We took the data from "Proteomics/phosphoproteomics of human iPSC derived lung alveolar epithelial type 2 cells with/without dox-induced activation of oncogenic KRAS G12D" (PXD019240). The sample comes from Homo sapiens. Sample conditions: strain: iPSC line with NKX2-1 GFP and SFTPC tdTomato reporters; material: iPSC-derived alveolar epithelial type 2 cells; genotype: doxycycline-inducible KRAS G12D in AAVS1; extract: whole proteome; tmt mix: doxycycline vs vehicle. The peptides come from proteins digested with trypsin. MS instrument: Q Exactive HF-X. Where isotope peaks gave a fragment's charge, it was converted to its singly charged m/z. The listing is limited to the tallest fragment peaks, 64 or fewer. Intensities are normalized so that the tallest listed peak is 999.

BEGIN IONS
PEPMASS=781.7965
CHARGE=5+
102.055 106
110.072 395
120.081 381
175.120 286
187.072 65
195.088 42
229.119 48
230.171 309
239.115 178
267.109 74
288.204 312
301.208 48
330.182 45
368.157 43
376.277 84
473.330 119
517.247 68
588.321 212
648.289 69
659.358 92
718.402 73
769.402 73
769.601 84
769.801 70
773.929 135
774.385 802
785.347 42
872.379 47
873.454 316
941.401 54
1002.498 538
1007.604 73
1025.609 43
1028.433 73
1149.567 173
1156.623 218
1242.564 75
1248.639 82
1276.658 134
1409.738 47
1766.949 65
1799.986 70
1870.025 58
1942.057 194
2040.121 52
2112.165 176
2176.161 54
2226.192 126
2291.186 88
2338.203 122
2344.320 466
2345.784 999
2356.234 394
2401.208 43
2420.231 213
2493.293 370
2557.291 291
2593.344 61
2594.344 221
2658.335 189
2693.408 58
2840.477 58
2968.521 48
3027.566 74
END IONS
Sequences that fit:
1. [+229.1629]-ATGEADVEFVTHEDAVAAM[+15.9949]SK[+229.1629]DK[+229.1629]NNMQHR, probability 0.85
Error: +0.2 ppm
Cleavages seen: 10 of 28
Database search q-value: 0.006
Protein match: Heterogeneous nuclear ribonucleoprotein H3 (HNRNPH3, P31942)
Location: 233-261
Observed mass: 3903.946 Da
Residues whose order the peaks leave open: T2-E4, T11-D22, K23-H28
Fragment matches: 175.120 y1, 1156.623 y7, 301.208 b1, 588.321 b4, 659.358 b5, 774.385 b6, 873.454 b7, 1002.498 b8, 1149.567 b9, 1248.639 b10, 1870.025 y12-CH4SO, 2040.121 y14-CH4SO, 2226.192 y16-CH4SO, 2401.208 y17-H2O, 2593.344 y19-CH4SO, 2968.521 y22-CH4SO, 368.157 internal THE, 102.055 E immonium, 110.072 H immonium, 120.081 F immonium, 230.171 whole tag